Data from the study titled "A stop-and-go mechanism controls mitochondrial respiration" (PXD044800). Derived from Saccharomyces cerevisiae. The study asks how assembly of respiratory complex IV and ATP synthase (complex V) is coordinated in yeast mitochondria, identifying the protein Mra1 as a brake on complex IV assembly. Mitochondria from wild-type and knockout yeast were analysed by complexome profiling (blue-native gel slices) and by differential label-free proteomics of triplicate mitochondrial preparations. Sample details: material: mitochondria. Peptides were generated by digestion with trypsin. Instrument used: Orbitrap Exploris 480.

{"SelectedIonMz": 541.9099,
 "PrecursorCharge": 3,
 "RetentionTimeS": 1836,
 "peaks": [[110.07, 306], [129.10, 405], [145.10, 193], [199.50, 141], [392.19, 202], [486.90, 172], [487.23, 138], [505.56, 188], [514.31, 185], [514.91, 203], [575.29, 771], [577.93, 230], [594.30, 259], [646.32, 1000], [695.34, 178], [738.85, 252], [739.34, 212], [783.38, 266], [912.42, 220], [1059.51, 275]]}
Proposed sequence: M[Oxidation]SSDKFEHASQNAR
Match confidence: 0.99
Modified residues: oxidation on M1 | Calculated mass: 1622.7107 Da | Intensity explained: 64% | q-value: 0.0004 | Protein match: Small ribosomal subunit protein mS35 (RSM24, Q03976) | Location: 236-249 | Organism: Saccharomyces cerevisiae | Order not shown by the fragments: S3-D4, S10-R14
Marked peaks: y6 = 646.32; y5 = 575.29; immonium H = 110.07; y9 = 1059.51; y7 = 783.38; y10^2 = 594.30; y13^2 = 738.85; y8 = 912.42; y7^2 = 392.19; y12^2 = 695.34